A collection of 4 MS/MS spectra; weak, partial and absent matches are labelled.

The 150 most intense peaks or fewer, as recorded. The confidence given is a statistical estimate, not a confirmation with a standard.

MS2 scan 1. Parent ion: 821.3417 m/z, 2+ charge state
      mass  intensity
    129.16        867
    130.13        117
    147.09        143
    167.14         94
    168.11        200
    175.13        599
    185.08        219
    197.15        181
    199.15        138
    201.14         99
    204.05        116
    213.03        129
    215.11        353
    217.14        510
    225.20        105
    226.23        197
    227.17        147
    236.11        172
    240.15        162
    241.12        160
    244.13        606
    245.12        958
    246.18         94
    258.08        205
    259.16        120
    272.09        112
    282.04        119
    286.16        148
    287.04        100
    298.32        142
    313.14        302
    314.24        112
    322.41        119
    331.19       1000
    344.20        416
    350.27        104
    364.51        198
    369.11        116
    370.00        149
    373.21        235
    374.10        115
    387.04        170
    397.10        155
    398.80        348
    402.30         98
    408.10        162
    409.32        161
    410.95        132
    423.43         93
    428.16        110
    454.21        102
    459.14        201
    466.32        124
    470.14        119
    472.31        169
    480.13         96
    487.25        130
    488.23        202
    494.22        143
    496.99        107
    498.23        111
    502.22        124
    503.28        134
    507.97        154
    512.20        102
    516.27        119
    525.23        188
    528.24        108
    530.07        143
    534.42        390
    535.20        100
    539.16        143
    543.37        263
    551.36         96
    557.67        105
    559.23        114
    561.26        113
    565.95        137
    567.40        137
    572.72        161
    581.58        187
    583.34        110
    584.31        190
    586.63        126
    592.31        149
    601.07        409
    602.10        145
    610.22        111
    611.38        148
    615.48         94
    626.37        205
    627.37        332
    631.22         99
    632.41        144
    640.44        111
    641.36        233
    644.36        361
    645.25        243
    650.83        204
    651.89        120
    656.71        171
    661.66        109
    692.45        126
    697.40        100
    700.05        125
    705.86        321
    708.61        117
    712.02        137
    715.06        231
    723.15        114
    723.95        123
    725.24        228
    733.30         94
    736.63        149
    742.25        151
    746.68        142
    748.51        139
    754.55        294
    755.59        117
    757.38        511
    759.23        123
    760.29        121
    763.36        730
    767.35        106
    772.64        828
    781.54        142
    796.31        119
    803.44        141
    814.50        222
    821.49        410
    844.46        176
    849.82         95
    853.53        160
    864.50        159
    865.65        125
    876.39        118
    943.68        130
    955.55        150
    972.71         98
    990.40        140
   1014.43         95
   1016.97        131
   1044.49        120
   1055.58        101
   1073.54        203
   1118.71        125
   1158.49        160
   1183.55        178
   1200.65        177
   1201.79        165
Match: DEVDAAEST(+79.97)PTDRR
Probability correct: 0.70
Close rivals: DEVDAAES(+79.97)TPTDRR [0.30]
Ion assignments under the best match: 331.19: y2+ | 245.12: b2+ | 772.64: parent-H3PO4++ | 175.13: y1+ | 217.14: a2+ | 344.20: b3+ | 601.07: y11-H3PO4++ or b6+ | 644.36: y5+ | 627.37: y5-NH3+ | 313.14: y2-H2O+ | 814.50: y7-H3PO4+ | 626.37: y5-H2O+ | 459.14: b4+ | 1183.55: y10+ | 1200.65: y11-H3PO4+ | 1201.79: y11-H3PO4+ isotope | 502.22: a5+ | 512.20: b5-H2O+ | 1014.43: y9-H3PO4+

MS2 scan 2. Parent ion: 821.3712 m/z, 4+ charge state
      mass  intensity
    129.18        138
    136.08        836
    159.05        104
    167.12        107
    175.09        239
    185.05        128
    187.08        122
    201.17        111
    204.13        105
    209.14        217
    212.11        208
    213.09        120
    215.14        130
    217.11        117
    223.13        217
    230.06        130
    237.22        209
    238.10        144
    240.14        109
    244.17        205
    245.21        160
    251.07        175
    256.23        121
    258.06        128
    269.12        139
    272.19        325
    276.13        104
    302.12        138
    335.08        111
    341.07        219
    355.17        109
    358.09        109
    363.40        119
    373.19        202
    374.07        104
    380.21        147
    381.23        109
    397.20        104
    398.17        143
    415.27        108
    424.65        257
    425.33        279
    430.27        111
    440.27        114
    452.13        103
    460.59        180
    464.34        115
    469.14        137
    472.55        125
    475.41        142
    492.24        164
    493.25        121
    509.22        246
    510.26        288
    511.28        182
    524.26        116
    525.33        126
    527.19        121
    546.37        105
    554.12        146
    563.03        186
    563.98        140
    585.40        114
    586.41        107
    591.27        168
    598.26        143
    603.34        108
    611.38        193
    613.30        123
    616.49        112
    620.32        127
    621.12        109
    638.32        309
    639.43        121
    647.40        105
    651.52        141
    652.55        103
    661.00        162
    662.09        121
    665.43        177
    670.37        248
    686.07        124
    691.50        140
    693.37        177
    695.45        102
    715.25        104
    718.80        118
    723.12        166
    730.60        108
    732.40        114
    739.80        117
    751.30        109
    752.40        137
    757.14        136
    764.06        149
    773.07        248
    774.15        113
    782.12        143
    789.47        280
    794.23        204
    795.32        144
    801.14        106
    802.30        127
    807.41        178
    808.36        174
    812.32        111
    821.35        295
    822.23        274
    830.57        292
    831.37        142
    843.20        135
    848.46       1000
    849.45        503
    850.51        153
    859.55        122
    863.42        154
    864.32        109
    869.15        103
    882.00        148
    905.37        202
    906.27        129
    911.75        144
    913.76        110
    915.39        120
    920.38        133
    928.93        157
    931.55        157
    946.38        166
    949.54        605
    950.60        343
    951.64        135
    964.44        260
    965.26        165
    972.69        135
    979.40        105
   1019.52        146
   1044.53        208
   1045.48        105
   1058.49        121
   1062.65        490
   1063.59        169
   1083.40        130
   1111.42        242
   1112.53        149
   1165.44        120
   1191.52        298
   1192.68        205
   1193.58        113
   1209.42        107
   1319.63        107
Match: YSEERES(+79.97)TFLDEGPNEQEITPLQHTPR
Probability correct: 0.55
Close rivals: YSEEREST(+79.97)FLDEGPNEQEITPLQHTPR [0.40]
Ion assignments under the best match: 848.46: y7+ | 136.08: Y immonium | 949.54: y8+ | 849.45: y7+ isotope | 1062.65: y9+ | 950.60: y8+ isotope | 272.19: y2+ | 638.32: y5+ | 830.57: y14++ or y21+++ | 510.26: y4+ | 964.44: b8-H3PO4+ | 509.22: b4+ | 175.09: y1+ | 223.13: a2+ | 373.19: y3+ | 251.07: b2+ | 1063.59: y9+ isotope | 965.26: b8-H3PO4+ isotope | 931.55: y8-H2O+ | 380.21: b3+ | 782.12: y13++ | 620.32: y5-H2O+ | 639.43: y5+ isotope | 812.32: b13++ or b14-H3PO4++ | 355.17: y3-H2O+ | 1209.42: b9+ | 1319.63: y11+

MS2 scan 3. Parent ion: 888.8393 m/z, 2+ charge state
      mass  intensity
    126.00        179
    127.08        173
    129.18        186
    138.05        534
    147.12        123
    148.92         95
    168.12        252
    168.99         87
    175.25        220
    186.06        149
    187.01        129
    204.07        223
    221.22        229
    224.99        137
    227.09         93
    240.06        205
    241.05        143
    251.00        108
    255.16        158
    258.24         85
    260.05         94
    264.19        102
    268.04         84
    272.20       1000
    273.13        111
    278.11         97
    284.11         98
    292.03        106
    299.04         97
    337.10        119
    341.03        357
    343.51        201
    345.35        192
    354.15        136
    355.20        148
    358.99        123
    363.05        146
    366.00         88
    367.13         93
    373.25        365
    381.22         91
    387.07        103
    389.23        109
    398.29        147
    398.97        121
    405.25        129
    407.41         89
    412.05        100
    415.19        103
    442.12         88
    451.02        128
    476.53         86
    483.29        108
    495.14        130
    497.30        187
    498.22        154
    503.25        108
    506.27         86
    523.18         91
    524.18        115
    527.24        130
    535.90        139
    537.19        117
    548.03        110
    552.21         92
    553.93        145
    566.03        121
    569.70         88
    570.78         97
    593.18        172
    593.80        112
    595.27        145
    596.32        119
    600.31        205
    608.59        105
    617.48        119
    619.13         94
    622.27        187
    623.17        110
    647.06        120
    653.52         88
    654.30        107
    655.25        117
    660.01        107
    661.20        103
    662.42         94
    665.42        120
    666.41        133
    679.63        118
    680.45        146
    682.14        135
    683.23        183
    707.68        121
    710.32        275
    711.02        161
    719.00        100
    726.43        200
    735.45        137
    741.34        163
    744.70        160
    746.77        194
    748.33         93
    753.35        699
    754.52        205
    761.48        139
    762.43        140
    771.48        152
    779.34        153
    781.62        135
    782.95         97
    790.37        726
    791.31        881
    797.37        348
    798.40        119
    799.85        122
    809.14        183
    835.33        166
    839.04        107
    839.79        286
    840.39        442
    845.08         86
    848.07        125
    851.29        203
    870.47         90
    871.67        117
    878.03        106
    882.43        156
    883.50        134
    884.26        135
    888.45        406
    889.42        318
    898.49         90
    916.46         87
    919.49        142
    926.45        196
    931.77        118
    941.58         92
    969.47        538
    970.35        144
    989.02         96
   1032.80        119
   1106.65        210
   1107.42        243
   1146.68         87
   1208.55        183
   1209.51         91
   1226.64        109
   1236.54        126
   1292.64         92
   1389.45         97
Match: GEEQEHSEPEEGS(+79.97)PR
Probability correct: 0.99
Ion assignments: 272.20: y2+ | 969.47: y9-H3PO4+ | 797.37: b7+ | 710.32: b6+ | 175.25: y1+ | 851.29: y7+ | 926.45: b8+ | 882.43: y8-H3PO4+ | 779.34: b7-H2O+ | 398.29: y4-H3PO4+ | 970.35: y9-H3PO4+ isotope | 527.24: y5-H3PO4+ | 798.40: b7+ isotope

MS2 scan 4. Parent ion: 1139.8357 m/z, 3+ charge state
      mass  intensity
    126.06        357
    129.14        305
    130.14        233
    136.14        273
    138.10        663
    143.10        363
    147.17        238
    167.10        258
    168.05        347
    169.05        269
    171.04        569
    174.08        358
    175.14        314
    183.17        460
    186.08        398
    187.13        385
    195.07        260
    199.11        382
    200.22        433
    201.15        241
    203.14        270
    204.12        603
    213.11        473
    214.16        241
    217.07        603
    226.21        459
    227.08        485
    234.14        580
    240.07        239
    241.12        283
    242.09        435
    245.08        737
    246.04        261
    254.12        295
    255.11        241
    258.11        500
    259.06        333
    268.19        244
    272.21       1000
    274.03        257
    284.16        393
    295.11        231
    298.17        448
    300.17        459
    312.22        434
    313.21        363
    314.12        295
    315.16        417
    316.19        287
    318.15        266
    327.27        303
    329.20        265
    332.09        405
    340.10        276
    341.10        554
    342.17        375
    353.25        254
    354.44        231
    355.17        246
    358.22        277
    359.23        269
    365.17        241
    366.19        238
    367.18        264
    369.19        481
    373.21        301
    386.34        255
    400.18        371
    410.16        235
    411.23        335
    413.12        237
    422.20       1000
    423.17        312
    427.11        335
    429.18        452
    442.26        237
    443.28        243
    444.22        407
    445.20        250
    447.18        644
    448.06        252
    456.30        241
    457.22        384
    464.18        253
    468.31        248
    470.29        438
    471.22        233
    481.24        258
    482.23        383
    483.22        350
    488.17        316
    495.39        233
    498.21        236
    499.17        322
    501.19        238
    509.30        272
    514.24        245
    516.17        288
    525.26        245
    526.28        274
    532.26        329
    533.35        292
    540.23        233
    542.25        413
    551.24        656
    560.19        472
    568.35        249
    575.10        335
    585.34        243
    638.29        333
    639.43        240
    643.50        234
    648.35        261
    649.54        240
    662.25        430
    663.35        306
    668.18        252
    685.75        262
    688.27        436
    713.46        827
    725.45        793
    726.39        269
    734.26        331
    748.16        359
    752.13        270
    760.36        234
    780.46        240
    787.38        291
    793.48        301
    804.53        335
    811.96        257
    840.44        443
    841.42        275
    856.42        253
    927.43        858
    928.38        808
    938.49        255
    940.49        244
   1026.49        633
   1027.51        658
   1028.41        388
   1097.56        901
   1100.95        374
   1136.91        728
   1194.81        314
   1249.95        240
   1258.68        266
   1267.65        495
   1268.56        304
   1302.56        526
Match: DESDLQVS(+79.97)PQDGTLSAVAQEGLAVSDSSEGMSK
Probability correct: 0.60
Close rivals: DESDLQVSPQDGT(+79.97)LSAVAQEGLAVSDSSEGMSK [0.20]; DESDLQVSPQDGTLS(+79.97)AVAQEGLAVSDSSEGMSK [0.15]
Ion assignments under the best match: 422.20: y4+ | 1097.56: y11+ | 927.43: y9+ | 725.45: y7+ | 245.08: b2+ | 551.24: y5+ | 447.18: b4+ | 1026.49: y10+ | 217.07: a2+ | 234.14: y2+ | 1267.65: y13+ | 560.19: b5+ | 840.44: y8+ | 688.27: b6+ | 332.09: b3+ | 638.29: y6+ | 423.17: y4+ isotope | 129.14: y1-H2O+ | 1268.56: y13+ isotope | 787.38: b7+ | 841.42: y8+ isotope | 726.39: y7+ isotope | 938.49: b18-H2O++ | 464.18: y9++ | 856.42: b8-H3PO4+ | 448.06: b4+ isotope | 365.17: y3+ | 147.17: y1+

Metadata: In terms of species, the sample is from Mus musculus. MS instrument: Orbitrap Fusion Lumos. Fragments were measured at unit resolution, so match them within 0.5 m/z.